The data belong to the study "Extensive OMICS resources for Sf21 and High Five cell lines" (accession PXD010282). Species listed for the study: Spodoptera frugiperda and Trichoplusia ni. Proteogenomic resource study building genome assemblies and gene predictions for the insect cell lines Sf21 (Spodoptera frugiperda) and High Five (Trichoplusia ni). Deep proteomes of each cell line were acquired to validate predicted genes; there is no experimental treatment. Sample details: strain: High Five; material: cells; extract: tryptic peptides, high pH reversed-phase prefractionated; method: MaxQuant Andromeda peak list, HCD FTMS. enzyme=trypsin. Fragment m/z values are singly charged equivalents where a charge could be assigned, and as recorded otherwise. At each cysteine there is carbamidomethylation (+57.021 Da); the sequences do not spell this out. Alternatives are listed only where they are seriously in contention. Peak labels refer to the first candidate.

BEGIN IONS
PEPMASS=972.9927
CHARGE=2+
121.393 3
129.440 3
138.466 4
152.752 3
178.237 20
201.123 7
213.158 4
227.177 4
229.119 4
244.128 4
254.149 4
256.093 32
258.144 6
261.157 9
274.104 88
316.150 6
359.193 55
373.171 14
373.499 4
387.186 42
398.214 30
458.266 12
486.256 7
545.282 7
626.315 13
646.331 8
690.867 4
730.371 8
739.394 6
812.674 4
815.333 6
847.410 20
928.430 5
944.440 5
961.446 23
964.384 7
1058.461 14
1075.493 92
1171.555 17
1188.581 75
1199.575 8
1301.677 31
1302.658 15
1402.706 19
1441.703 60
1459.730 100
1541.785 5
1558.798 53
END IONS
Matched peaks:
  201.12 internal DI-CO
  213.16 internal IV
  227.18 internal LI
  229.12 internal DI
  244.13 y2-NH3
  256.09 b3-H2O
  258.14 internal VGT
  261.16 y2
  274.10 b3
  316.15 internal SDI
  359.19 a4
  387.19 b4
  398.21 y3
  486.26 b5
  545.28 y4
  626.32 b7-H2O
  646.33 y5
  730.37 y13++
  739.39 b8-H2O
  847.41 y7
  961.45 y8
  1058.46 y9-NH3
  1075.49 y9
  1171.56 y10-NH3
  1188.58 y10
  1301.68 y11
  1402.71 y12
  1441.70 y13-H2O
  1459.73 y13
  1541.79 y14-NH3
  1558.80 y14
Assignment: ASDIVGTLINNSNTFHNK
Assignment confidence: very high
Other possibilities: -
Calculated monoisotopic mass: 1943.9701 Da; Precursor error: +0.4 ppm; Cleavages seen: 13 of 17; Neutral mass: 1943.971 Da; Order not shown by the fragments: A1-D3, S12-N13, N17-K18